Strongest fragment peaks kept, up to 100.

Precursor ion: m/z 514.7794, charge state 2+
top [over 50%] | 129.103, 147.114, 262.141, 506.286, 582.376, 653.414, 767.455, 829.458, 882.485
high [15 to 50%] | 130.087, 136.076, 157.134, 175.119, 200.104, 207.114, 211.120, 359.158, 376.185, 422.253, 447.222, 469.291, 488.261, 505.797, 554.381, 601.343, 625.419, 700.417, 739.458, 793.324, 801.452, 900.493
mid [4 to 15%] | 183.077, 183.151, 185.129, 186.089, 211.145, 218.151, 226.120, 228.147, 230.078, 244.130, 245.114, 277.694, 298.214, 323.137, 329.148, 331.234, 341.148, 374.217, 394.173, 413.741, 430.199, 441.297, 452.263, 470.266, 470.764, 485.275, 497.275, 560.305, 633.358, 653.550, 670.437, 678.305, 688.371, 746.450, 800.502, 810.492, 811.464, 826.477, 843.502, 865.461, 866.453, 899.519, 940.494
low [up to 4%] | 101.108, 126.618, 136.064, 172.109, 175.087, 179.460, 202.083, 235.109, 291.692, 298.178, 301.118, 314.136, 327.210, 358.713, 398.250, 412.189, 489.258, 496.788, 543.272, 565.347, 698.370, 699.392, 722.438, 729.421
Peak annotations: y1 +R (175.119) | y3 +QA (374.217) | y4 +N (488.261) | y5 +L (601.343) | y6 +V (700.417) | y7 +E (829.458) | b2 +AQ (200.104) | b3 +E (329.148) | y8-NH3 (940.494) | b2-NH3 (183.077) | a2 (172.109)
Plausible peptides:
1) AQEVLNQAR | 90%
Calculated monoisotopic mass: 1027.5411 Da
Error: +3.1 ppm
Bond coverage: 6 of 8
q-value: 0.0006
Observed mass: 1027.544 Da
Order not fixed by the main ion series: A1-Q2, Q7-A8
Further peaks fit a co-eluting peptide: ARLGALANDK (2+, m/z 514.80): y1 (147.114) | b2 (228.147) | y2 (262.141) | y3 (376.185) | y4 (447.222) | b5 (469.291) | y5 (560.305) | b6 (582.376) | b7 (653.414) | y7 (688.371) | b8 (767.455) | y8 (801.452) | b9 (882.485)

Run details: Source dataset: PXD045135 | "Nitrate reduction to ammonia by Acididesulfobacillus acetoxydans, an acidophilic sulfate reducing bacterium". The analysed material came from Acididesulfobacillus acetoxydans. Conditions of this sample: strain: DSM 29876; material: cells; medium: anoxic basal medium with glycerol and yeast extract; time: mid-exponential phase; treatment: sulfate as electron acceptor (20 mM sulfate). Proteolysis was carried out with trypsin. Fragmentation was carried out by HCD, with Orbitrap Exploris 480 as the instrument.